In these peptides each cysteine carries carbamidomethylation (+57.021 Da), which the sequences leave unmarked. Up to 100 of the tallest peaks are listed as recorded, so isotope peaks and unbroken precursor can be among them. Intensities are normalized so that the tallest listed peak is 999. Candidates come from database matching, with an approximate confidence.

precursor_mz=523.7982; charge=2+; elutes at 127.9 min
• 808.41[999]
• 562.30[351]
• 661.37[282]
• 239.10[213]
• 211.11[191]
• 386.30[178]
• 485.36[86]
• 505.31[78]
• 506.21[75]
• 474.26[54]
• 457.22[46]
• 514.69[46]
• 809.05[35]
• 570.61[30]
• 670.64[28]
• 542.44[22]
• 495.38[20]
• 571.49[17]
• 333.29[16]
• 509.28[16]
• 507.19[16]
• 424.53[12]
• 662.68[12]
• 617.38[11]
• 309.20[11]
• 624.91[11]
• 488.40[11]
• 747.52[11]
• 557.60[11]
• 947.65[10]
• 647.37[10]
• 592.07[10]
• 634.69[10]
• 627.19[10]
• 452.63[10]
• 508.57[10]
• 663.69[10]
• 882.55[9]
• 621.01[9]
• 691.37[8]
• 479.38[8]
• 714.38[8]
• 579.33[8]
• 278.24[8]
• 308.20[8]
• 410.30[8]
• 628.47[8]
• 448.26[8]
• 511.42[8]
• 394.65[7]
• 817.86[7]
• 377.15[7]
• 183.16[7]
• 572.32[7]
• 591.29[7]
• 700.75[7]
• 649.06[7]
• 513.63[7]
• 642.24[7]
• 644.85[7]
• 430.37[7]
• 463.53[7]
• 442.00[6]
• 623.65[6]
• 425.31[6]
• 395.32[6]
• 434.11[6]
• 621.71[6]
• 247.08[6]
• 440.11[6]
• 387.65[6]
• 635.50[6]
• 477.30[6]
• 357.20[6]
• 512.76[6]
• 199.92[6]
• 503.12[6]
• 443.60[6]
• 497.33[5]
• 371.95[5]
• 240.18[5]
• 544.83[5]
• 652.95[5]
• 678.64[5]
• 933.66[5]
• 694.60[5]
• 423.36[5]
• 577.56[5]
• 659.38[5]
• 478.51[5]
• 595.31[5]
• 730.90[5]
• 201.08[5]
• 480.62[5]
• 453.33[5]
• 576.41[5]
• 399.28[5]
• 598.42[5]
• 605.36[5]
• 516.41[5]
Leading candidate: not identified
Measured neutral mass: 1045.582 Da

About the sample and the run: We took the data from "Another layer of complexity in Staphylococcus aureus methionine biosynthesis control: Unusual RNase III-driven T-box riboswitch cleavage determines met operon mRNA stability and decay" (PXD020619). The sample under study is from Staphylococcus aureus subsp. aureus str. Newman. Enzyme: trypsin. How were the ions fragmented? By CID. Expect fragment mass errors of up to 0.5 m/z.